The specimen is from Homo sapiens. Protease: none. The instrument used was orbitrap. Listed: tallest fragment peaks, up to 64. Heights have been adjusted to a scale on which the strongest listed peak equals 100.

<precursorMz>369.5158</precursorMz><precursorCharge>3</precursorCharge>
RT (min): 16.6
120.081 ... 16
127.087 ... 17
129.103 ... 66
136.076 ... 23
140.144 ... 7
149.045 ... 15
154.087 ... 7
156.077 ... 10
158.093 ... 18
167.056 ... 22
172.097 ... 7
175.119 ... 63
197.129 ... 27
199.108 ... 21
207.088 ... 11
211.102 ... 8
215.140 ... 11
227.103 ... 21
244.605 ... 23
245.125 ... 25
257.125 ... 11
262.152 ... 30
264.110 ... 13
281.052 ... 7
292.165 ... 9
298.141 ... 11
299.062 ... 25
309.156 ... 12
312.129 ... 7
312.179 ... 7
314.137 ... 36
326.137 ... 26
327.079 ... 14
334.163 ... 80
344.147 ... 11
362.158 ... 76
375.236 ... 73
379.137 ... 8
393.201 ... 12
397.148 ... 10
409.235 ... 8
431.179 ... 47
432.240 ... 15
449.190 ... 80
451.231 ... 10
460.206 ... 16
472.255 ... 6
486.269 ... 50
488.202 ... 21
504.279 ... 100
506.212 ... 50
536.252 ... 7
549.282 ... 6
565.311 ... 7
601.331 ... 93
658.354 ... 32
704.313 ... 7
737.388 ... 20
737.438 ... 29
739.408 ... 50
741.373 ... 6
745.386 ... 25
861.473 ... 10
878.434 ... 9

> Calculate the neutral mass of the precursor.
Neutral mass: 1105.526 Da; formula: (m/z − 1.00728) × 3.

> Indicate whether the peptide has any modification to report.
No reportable modification.

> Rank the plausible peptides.
HSHSGPEISR
P(correct): 0.99
Next best: none in contention

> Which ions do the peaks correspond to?
y4 (504.279) | y5 (601.331) | b4 (449.190) | a3 (334.163) | b3 (362.158) | y3 (375.236) | y1 (175.119) | y4-18 (486.269) | b5 (506.212) | b4-18 (431.179) | y6 (658.354) | y2 (262.152) | y2-17 (245.125) | y7 (745.386) | b5-18(2+) (244.605) | b5-18 (488.202) | int PE-28 (199.108) | int PE (227.103) | y1-17 (158.093) | b2-18 (207.088) | b3-18 (344.147) | y5-18(2+) (292.165) | int SHS (312.129)

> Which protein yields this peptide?
Serine/threonine-protein kinase PLK2 (PLK2, Q9NYY3), residues 62 to 71.

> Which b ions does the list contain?
b3, b4 and b5.